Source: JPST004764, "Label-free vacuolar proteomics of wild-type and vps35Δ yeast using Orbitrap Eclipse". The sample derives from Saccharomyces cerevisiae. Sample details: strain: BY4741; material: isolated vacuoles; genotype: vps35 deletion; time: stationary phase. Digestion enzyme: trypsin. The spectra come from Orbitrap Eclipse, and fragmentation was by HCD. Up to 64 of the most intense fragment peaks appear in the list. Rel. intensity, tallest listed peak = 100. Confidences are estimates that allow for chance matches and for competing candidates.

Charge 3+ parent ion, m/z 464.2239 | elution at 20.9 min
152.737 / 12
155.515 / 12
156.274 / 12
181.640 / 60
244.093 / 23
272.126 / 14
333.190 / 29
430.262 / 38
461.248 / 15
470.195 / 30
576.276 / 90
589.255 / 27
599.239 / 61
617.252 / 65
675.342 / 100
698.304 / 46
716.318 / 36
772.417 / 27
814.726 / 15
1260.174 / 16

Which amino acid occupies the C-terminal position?
Lysine, written K.

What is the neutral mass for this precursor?
1389.650 Da, from (m/z − 1.00728) × 3.

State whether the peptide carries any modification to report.
No, none.

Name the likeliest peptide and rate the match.
EDRSEVVDQWK
Certainty: very strong

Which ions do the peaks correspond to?
- 333.19: y2
- 461.25: y3
- 576.28: y4
- 675.34: y5
- 617.25: b5
- 716.32: b6
- 470.20: b4-H2O
- 599.24: b5-H2O
- 698.30: b6-H2O
- 589.26: a5
- 244.09: DQ internal